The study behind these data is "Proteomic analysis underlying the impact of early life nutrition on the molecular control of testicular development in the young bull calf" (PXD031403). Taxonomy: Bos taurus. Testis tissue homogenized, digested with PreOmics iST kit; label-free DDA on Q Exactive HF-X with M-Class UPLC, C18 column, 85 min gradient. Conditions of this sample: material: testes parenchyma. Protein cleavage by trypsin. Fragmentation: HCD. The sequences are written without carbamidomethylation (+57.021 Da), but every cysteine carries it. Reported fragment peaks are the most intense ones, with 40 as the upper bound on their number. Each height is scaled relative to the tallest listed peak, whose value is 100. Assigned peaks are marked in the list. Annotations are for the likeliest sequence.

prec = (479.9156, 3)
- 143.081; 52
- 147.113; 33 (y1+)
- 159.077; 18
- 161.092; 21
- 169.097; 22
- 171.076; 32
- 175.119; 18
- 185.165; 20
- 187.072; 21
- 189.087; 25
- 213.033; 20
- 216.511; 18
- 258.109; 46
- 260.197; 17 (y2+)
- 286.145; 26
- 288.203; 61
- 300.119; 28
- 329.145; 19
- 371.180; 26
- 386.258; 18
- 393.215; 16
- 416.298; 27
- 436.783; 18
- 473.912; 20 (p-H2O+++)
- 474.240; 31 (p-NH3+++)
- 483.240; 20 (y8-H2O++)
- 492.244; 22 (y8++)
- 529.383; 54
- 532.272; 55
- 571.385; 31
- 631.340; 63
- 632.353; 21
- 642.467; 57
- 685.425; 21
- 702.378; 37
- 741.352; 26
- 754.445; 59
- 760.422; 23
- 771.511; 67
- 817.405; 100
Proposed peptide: QNLVEAHQEELK, probability 0.90
Modified residues: none
Chemical formula: C61H100N18O22
Intensity explained: 11%
Backbone bonds with an ion: 3 of 11
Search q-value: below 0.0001
From protein: Pericentrin (PCNT, E1BKZ0)
Residues: 569-580
Another precursor seems to contribute: AADAVEDLR, charge 2, m/z 480.24; its peaks: b2+ 143.081, y1+ 175.119, b3+ 258.109, y2+ 288.203, b4+ 329.145, y4+ 532.272, y5+ 631.340, y6+ 702.378, y7+ 817.405